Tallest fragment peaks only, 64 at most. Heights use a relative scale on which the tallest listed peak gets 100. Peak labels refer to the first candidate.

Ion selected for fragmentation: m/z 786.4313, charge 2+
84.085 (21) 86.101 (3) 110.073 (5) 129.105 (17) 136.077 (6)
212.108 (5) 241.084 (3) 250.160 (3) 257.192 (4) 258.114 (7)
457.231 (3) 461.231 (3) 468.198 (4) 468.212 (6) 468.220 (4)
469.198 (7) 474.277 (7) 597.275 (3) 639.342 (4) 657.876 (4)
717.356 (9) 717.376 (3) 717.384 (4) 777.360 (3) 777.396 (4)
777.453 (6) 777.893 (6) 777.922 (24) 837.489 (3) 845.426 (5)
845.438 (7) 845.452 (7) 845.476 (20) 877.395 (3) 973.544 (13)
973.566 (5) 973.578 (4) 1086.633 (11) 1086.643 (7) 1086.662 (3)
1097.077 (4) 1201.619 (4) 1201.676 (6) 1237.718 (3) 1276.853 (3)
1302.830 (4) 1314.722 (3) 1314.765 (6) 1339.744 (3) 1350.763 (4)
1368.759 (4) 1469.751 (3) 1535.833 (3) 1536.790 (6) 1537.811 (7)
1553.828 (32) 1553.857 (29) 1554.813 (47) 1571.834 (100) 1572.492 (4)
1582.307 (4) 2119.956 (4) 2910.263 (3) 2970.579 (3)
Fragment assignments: {"241.084": "b2-NH3", "468.212": "b4-H2O", "469.198": "b4-NH3", "474.277": "y3", "657.876": "y10++", "717.376": "y5", "777.922": "prec-NH3++", "837.489": "b7-H2O", "845.452": "y6", "973.566": "y7", "1086.643": "y8", "1201.676": "y9", "1314.765": "y10", "1350.763": "b11-NH3"}
Call: QELDIKKNERLW
Confidence in the match: secure, 99%
Also possible: none found
Molecular formula: C70H114N20O21 | Calculated mass: 1570.8467 Da | Precursor mass error: +0.8 ppm | Intensity explained: 17% | Cleavages seen: 7 of 11 | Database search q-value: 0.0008 | Order not shown by the fragments: Q1-E2, N8-E9, R10-W12

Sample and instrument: The sample under study is from Homo sapiens. Conditions of this sample: strain: LCL 721.220; material: B-lymphoblast cell line; genotype: HLA-B*44:02 with tapasin; extract: MHC class I immunoaffinity purified peptides, acid eluted; fraction: 8. Digestion enzyme: none used. Mass spectrometer used: TripleTOF 5600.